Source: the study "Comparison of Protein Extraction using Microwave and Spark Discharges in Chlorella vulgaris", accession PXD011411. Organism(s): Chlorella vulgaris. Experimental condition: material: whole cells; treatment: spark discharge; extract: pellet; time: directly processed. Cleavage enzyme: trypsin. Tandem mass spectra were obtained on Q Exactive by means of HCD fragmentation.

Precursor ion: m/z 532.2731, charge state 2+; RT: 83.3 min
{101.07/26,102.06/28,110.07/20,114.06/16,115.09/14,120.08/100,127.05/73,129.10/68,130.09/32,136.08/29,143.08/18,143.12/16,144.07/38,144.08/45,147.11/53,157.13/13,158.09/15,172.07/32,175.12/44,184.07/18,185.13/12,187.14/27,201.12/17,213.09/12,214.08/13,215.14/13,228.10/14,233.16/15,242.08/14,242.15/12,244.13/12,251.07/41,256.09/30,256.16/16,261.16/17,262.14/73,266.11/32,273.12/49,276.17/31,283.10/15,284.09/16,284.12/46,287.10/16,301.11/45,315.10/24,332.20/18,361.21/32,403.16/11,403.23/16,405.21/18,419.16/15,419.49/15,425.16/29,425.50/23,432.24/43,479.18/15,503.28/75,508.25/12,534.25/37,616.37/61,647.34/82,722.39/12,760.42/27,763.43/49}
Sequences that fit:
1. (+57.02)-NEFLAAVDK, probability 0.75
2. NE(+57.02)FLAAVDK, probability 0.10
These differ only in where the modification sits.
Taxon: Chlorella vulgaris; Neutral mass: 1062.532 Da
Fragment annotation for the leading candidate: 147.11 = y(1) +K, 262.14 = y(2) +D, 361.21 = y(3) +V, 432.24 = y(4) +A, 503.28 = y(5) +A, 616.37 = y(6) +L, 763.43 = y(7) +F, 172.07 = b(1) +(+57.02)-N, 301.11 = b(2) +E, 129.10 = y(1)-H2O, 130.09 = y(1)-NH3, 244.13 = y(2)-H2O, 283.10 = b(2)-H2O, 284.09 = b(2)-NH3, 144.08 = a(1), 273.12 = a(2), 242.15 = int AAV, 256.16 = int LAA, 332.20 = int FLA, 403.23 = int FLAA, 102.06 = imm E, 120.08 = imm F